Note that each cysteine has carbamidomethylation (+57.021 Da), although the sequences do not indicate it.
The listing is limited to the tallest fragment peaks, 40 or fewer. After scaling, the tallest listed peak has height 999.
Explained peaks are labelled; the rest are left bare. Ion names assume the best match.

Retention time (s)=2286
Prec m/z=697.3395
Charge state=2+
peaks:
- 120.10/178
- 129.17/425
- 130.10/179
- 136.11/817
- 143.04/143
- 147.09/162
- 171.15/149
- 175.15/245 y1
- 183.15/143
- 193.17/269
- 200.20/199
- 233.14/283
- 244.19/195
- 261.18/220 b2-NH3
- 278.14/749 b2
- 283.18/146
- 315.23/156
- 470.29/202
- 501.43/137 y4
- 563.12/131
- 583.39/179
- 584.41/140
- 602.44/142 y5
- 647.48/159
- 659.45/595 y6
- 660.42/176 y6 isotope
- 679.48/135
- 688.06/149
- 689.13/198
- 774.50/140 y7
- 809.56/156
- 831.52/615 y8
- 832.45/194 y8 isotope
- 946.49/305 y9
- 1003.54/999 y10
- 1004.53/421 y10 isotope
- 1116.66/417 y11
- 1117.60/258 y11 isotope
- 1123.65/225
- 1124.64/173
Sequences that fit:
  YNLGDGDGTVNIR - almost certain
Mods: none | Elemental formula: C58H92N18O22 | Calculated monoisotopic mass: 1392.6634 Da | Taxon: Exaiptasia diaphana | Order not shown by the fragments: Y1-N2, V10-I12

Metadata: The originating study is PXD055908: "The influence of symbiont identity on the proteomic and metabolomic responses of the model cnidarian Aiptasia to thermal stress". Organism(s): Exaiptasia diaphana. The sample: material: host tissue fraction (symbionts removed). The protein sample was treated with trypsin for digestion. Recorded with HCD fragmentation (instrument: Orbitrap Fusion Lumos). Fragment masses are of low resolution, good to about 0.5 m/z.